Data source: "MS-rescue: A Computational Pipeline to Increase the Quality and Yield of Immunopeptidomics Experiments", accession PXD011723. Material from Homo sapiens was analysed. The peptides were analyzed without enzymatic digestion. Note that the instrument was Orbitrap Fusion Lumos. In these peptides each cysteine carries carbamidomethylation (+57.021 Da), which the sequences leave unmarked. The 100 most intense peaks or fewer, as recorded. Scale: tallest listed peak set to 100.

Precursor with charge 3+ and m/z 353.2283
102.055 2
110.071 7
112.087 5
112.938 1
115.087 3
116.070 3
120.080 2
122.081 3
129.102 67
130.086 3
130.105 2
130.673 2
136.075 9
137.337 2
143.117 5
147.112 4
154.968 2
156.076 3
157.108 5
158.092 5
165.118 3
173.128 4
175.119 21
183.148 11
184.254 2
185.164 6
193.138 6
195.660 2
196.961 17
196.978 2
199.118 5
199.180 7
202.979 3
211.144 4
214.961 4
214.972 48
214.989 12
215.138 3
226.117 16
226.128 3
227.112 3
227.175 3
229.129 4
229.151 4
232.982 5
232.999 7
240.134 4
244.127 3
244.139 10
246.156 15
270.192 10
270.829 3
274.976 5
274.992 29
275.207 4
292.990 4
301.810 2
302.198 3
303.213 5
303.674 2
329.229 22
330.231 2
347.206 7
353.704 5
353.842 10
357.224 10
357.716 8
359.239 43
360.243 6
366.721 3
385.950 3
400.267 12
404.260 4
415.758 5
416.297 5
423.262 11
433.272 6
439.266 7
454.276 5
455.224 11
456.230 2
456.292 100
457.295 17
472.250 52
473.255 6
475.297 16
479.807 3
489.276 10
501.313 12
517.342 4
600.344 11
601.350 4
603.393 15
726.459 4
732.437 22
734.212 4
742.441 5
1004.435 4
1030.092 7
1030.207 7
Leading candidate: VLLEKATRK 0.99
PTMs: none; Precursor mass error: -2.3 ppm; Matched intensity: 31%; Bonds covered: 8 of 8; Source protein: Calcyclin-binding protein (CACYBP, Q9HB71); Location: 15-23; Species: Homo sapiens; Measured neutral mass: 1056.663 Da
Peak assignments:
- 147.112: y1
- 303.213: y2
- 404.260: y3
- 475.297: y4
- 603.393: y5
- 302.198: y5²⁺
- 732.437: y6
- 366.721: y6²⁺
- 423.262: y7²⁺
- 479.807: y8²⁺
- 456.292: b8²⁺
- 129.102: y1-H2O
- 130.086: y1-NH3
- 229.151: y4-H2O²⁺
- 357.716: y6-H2O²⁺
- 185.164: a2
- 102.055: Imm-E
- 112.087: Imm-R-NH3
- 130.105: y1-H2O 13C